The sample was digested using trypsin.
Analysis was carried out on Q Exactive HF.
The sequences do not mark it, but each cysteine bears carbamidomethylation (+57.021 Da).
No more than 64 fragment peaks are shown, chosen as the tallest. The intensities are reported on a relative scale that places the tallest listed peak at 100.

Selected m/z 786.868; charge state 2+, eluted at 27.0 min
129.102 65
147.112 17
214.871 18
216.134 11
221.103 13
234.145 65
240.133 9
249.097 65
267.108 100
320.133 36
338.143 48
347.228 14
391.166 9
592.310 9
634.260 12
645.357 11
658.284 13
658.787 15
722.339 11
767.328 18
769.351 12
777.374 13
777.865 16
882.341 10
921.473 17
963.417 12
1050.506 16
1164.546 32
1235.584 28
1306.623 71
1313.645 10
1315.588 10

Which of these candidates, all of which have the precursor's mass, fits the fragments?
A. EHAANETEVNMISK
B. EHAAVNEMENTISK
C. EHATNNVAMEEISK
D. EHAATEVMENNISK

Result: A, EHAANETEVNMISK. In terms of matched b and y ions, the counts are 13 for A, 9 for B, 8 for C and 9 for D.

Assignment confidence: near certain
Marked peaks: 267.108 -> b2; 1306.623 -> y12; 129.102 -> y1-H2O; 234.145 -> y2; 249.097 -> b2-H2O; 338.143 -> b3; 320.133 -> b3-H2O; 1164.546 -> y10; 1235.584 -> y11; 921.473 -> y8; 147.112 -> y1; 1050.506 -> y9; 777.865 -> precursor-H2O(2+); 347.228 -> y3; 634.260 -> b6-H2O; 963.417 -> b9-H2O; 216.134 -> y2-H2O; 722.339 -> y13(2+); 882.341 -> b8; 391.166 -> b4-H2O; 592.310 -> y5